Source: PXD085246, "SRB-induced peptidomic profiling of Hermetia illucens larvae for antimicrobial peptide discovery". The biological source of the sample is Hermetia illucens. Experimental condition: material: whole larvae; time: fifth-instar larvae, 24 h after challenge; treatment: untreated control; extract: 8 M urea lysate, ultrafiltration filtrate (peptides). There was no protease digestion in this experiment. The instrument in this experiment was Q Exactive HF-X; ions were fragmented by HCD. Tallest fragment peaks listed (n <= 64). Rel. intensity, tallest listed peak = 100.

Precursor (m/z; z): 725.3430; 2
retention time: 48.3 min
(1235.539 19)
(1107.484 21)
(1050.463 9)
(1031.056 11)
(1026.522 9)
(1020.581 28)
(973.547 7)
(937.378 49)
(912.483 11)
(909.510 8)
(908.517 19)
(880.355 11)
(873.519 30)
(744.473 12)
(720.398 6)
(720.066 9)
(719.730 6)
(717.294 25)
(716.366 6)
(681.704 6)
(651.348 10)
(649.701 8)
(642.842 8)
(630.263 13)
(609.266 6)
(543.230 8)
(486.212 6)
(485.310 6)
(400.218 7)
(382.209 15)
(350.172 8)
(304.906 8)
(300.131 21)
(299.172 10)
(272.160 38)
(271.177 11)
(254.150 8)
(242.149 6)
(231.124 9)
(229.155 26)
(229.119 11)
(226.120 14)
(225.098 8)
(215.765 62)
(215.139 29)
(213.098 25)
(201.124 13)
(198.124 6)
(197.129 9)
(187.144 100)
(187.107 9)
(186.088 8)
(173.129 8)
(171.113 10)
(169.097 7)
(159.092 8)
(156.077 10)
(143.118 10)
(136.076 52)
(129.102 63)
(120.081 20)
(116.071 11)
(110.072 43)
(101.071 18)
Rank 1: TLGAGLGYSSGWSHG [99%]
Modified residues: none
Calculated monoisotopic mass: 1448.6684 Da
Error: +2.1 ppm
Backbone bonds with an ion: 12 of 14
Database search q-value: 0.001
Protein match: Uncharacterized protein (HERILL_LOCUS8684, A0A7R8URU7)
Matched peaks: {"213.098": "y(2)", "300.131": "y(3)", "486.212": "y(4)", "543.230": "y(5)", "630.263": "y(6)", "717.294": "y(7)", "880.355": "y(8)", "937.378": "y(9)", "1050.463": "y(10)", "1107.484": "y(11)", "1235.539": "y(13)", "215.139": "b(2)", "272.160": "b(3)", "400.218": "b(5)", "609.266": "y(13)-H2O++", "197.129": "b(2)-H2O", "254.150": "b(3)-H2O", "382.209": "b(5)-H2O", "187.144": "a(2)", "143.118": "LG-CO internal", "171.113": "LG internal", "186.088": "GAG internal", "225.098": "SH internal", "242.149": "LGA internal", "299.172": "LGAG internal", "110.072": "imm H", "136.076": "imm Y", "159.092": "imm W"}